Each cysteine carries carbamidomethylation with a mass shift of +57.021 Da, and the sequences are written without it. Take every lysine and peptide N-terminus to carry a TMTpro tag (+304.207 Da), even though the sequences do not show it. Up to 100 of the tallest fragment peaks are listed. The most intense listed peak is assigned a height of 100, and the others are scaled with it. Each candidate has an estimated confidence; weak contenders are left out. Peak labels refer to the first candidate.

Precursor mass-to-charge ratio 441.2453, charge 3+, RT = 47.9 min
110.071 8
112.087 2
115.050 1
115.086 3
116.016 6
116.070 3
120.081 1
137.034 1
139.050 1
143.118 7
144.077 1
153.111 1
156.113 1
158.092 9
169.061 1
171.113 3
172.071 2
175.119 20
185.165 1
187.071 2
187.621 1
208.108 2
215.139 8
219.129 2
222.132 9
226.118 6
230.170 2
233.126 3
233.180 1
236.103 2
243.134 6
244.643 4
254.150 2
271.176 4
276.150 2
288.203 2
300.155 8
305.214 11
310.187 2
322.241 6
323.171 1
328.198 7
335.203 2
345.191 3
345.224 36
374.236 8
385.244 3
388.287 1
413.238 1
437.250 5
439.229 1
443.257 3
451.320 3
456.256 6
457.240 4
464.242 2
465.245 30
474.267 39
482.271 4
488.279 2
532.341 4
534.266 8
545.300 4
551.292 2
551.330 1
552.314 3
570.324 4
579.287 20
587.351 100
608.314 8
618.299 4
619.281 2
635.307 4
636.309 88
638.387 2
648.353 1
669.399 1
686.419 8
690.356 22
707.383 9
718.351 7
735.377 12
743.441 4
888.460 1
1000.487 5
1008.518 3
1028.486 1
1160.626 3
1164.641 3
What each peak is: 175.119 = y1 +R | 288.203 = y2 +I | 345.224 = y3 +G | 474.267 = y4 +E | 587.351 = y5 +L | 686.419 = y6 +V | 743.441 = y7 +G | 465.245 = b1 +C | 579.287 = b2 +N | 636.309 = b3 +G | 735.377 = b4 +V | 158.092 = y1-NH3 | 271.176 = y2-NH3 | 328.198 = y3-NH3 | 456.256 = y4-H2O | 457.240 = y4-NH3 | 570.324 = y5-NH3 | 669.399 = y6-NH3 | 335.203 = y6-NH3++ | 618.299 = b3-H2O | 619.281 = b3-NH3 | 718.351 = b4-NH3 | 437.250 = a1 | 551.292 = a2 | 608.314 = a3 | 707.383 = a4 | 143.118 = GI-CO internal | 144.077 = NG-CO internal | 169.061 = EG-H2O internal | 171.113 = GI internal | 172.071 = NG internal | 187.071 = EG internal | 215.139 = LE-CO internal | 243.134 = LE internal | 300.155 = LEG internal | 413.238 = LEGI internal | 112.087 = imm R-NH3 | 305.214 = cleaved tag
Candidate: CNGVLEGIR - 0.99
Chemical formula: C49[13C]7H97N15[15N]2O17S | Theoretical neutral mass: 1320.7145 Da | Mass error: -0.3 ppm | Cleavages seen: 8 of 8 | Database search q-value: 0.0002 | Neutral mass: 1320.714 Da

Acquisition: The material is from Rattus norvegicus. The sample: material: hippocampus; time: aged (70 weeks old at start); tmt mix: ethanol gavage and water gavage rats; fraction: 23. Proteins were cut into peptides with trypsin. Acquisition was done on Q Exactive HF.